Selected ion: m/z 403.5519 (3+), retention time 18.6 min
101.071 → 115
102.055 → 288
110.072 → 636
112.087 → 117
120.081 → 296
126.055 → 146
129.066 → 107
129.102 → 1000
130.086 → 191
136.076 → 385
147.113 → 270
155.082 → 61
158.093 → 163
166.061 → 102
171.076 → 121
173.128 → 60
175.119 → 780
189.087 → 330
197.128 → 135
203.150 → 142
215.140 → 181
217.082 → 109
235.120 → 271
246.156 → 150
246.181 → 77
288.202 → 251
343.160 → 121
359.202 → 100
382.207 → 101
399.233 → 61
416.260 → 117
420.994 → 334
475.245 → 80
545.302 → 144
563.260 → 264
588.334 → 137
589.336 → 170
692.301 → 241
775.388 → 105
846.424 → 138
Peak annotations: imm(Q) 101.071 | imm(E) 102.055 | imm(H) 110.072 | imm(R-NH3) 112.087 | y1-NH3 158.093 | y1 175.119 | y2 288.202 | y3-NH3 399.233 | y3 416.260 | y4 545.302 | y6 775.388 | y7 846.424
Match: KPHATEEQLR, confident, 99%
PTMs: none
Chemical formula: C51H85N17O17
Monoisotopic mass: 1207.6309 Da
Share of listed intensity explained: 34%
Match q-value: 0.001
Peptide ends: one end was not made by the enzyme

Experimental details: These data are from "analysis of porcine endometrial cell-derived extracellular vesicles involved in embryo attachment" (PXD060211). Taxonomy: Sus scrofa domesticus. Conditions of this sample: strain: primary endometrial cells; material: extracellular vesicles from cell culture medium; medium: DMEM without fetal bovine serum. Digestion was done with trypsin. Acquisition instrument: Q Exactive.